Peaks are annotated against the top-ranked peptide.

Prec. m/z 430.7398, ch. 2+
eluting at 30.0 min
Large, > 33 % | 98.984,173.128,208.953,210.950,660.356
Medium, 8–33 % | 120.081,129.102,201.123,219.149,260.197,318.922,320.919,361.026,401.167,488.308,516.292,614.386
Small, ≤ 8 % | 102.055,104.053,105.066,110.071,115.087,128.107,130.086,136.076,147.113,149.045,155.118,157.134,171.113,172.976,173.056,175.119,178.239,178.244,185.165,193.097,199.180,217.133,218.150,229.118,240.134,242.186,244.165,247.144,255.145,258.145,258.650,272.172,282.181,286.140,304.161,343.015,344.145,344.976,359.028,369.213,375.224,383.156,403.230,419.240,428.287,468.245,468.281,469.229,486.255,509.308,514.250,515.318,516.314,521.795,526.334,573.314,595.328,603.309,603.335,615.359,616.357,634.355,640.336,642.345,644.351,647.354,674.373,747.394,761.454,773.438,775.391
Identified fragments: 147.113: y1 +K | 260.197: y2 +L | 375.224: y3 +D | 488.308: y4 +L | 603.335: y5 +D | 660.356: y6 +G | 773.438: y7 +I | 201.123: b2 +SI | 258.145: b3 +G | 486.255: b5 +DL | 129.102: y1-H2O | 130.086: y1-NH3 | 642.345: y6-H2O | 240.134: b3-H2O | 468.245: b5-H2O | 173.128: a2 | 286.140: IGD internal | 344.145: DLD internal | 401.167: GDLD internal
Match: SIGDLDLK
How sure: 99%
Not ruled out: -
Calculated mass: 859.4651 Da; Precursor mass error: -0.1 ppm; Species: Homo sapiens; Neutral mass: 859.465 Da; Residues whose order the peaks leave open: none
Apparently also in the isolation window: KLAVNM(+15.99)VPFPR/3 at m/z 429.91, with 175.119: y1 | 242.186: b2 | 272.172: y2 | 419.240: y3 | 516.292: y4 | 526.334: b5 | 615.359: y5

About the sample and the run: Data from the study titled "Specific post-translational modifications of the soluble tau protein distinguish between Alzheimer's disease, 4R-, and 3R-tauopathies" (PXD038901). The sample is from Homo sapiens. Recorded for this sample: material: post mortem brain cortex. The protease used was trypsin. Acquisition details: instrument Orbitrap Fusion Lumos, fragmentation HCD.